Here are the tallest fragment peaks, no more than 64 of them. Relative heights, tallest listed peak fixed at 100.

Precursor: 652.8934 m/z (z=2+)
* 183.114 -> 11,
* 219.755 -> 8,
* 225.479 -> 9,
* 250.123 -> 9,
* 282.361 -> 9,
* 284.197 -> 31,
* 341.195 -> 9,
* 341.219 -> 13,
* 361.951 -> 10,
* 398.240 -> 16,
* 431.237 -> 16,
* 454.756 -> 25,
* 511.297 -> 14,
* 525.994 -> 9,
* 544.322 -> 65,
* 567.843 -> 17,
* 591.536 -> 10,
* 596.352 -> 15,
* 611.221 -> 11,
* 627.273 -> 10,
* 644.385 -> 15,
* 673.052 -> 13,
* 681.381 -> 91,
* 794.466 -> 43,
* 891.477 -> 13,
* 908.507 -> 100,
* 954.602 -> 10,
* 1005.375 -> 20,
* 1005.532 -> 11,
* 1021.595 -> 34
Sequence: LGLLNLHLQQR
Certainty: 0.99
Modified residues: none; Chemical formula: C58H101N19O15; Mass error: -0.2 ppm; Intensity explained: 77%; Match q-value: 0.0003; From protein: Coatomer subunit epsilon (SEC28, P40509); Protein's organism: Saccharomyces cerevisiae; Order not fixed by the main ion series: Q9-R11
What each peak is: 431.237 (y3), 544.322 (y4), 681.381 (y5), 341.195 (y5++), 794.466 (y6), 908.507 (y7), 454.756 (y7++), 1021.595 (y8), 511.297 (y8++), 567.843 (y9++), 596.352 (y10++), 284.197 (b3), 891.477 (y7-NH3), 644.385 (prec-NH3++), 341.219 (int(LLN)), 398.240 (int(GLLN))

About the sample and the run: The sample comes from Saccharomyces cerevisiae. The sample: material: affinity pull-down eluate. Protease: trypsin. The instrument in this experiment was Orbitrap Fusion Lumos. Fragments with a clear isotope pattern were recalculated as singly charged ions.